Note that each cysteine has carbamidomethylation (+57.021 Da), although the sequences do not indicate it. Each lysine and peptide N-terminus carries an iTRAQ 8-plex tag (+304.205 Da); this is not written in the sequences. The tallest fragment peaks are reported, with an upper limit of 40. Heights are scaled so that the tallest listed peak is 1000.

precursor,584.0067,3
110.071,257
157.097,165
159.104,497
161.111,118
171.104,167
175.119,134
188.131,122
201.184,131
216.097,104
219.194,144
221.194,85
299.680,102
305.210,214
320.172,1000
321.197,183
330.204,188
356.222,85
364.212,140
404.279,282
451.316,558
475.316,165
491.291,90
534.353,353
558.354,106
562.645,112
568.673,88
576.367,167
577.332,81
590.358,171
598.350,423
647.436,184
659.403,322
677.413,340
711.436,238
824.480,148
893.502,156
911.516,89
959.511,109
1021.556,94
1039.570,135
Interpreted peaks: 451.32 is y1 | 598.35 is y2 | 299.68 is y2(2+) | 711.44 is y3 | 356.22 is y3(2+) | 404.28 is b1 | 475.32 is b2 | 576.37 is b3 | 677.41 is b4 | 824.48 is b5 | 911.52 is b6 | 1039.57 is b7 | 534.35 is y2-CH4SO | 647.44 is y3-CH4SO | 558.35 is b3-H2O | 659.40 is b4-H2O | 893.50 is b6-H2O | 1021.56 is b7-H2O | 216.10 is internal SQ | 305.21 is intact tag
Best hit: VATTFSQLM(ox)K
Confidence: 99%
PTMs: oxidation on M9 | Elemental formula: C64[13C]14H132N18[15N]2O22S | Share of listed intensity explained: 52% | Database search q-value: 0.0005 | From protein: ATP synthase subunit O, mitochondrial (PTTT1_LOCUS46706, A0A8J9SHL9) | Organism: Phaeodactylum tricornutum | Observed mass: 1748.998 Da

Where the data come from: The sample material stems from Phaeodactylum tricornutum. Sample conditions: material: cells. Digestion protease: trypsin. Spectra from LTQ Orbitrap Velos.